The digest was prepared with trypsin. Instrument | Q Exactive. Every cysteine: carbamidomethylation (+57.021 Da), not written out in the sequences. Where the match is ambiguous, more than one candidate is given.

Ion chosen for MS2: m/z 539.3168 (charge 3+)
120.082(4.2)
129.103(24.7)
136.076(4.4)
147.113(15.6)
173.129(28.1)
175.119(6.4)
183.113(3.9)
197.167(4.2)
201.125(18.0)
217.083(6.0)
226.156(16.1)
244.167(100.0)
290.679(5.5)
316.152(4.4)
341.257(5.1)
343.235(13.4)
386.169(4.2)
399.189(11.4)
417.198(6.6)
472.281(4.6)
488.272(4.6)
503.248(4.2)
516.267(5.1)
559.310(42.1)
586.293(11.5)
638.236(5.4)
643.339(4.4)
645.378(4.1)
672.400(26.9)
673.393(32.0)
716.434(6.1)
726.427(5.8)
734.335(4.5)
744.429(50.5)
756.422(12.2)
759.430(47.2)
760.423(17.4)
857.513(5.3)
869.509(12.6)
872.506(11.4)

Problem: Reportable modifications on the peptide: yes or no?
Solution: No, none to report.

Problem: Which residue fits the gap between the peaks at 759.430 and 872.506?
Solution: The match is leucine or isoleucine (L/I): gap 113.076, residue mass 113.084.

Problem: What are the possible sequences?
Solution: KIVSSTGALSLSEVPK, 0.99

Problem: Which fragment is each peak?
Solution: y1-H2O at 129.10, y1 at 147.11, LS-CO internal at 173.13, LS-H2O internal at 183.11, LS internal at 201.13, SE internal at 217.08, y2-H2O at 226.16, y2 at 244.17, SEV internal at 316.15, b3 at 341.26, y3 at 343.24, SLSE internal at 417.20, y4 at 472.28, y5 at 559.31, y6 at 672.40, b7 at 673.39, a8 at 716.43, b8-H2O at 726.43, b8 at 744.43, y7 at 759.43, b9 at 857.51, y8 at 872.51

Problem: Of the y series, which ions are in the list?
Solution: y1, y2, y3, y4, y5, y6, y7 and y8.

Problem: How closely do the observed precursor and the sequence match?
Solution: Calculation gives m/z 539.3137, hence an error of +5.8 ppm.